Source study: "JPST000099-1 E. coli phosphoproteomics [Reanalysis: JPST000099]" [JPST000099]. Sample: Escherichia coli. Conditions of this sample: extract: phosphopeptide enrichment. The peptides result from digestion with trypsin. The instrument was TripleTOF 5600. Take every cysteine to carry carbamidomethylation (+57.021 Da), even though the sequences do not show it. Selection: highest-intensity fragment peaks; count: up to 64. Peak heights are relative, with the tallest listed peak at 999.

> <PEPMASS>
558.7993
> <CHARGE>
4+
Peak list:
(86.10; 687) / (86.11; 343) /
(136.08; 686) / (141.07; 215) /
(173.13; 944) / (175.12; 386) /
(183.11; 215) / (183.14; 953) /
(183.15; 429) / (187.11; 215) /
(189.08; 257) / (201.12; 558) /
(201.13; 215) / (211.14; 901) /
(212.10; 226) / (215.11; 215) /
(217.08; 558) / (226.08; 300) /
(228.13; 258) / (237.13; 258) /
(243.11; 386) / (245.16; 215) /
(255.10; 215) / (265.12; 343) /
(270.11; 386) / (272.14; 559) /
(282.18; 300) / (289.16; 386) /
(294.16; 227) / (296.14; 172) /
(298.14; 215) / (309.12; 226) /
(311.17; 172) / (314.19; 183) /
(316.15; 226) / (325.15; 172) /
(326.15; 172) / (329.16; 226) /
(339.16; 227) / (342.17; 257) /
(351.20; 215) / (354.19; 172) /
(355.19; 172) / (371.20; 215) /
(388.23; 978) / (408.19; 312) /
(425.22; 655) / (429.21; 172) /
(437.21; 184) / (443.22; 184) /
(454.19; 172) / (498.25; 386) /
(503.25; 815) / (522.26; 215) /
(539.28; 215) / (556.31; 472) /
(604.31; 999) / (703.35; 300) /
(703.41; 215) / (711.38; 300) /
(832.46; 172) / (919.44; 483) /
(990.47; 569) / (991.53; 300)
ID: TVINQVTYLPIASEVTDVNR
Assignment confidence: strong, 90%
Mods: none
Formula: C98H162N26O33
Monoisotopic mass: 2231.1798 Da
Error: -5.2 ppm
Bond coverage: 9 of 19
Species: Escherichia coli
Order not fixed by the main ion series: T1-V2, I3-Q5, V6-I11, S13-V15
Peak annotations: 175.12: y1, 289.16: y2, 388.23: y3, 503.25: y4, 604.31: y5, 919.44: y8, 990.47: y9, 201.12: b2, 556.31: b5, 371.20: y3-NH3, 408.19: y7-NH3++, 539.28: b5-NH3, 173.13: a2, 282.18: int PIA, 316.15: int SEV, 443.22: int NQVT, 498.25: int PIASE, 86.10: immonium L/I, 136.08: immonium Y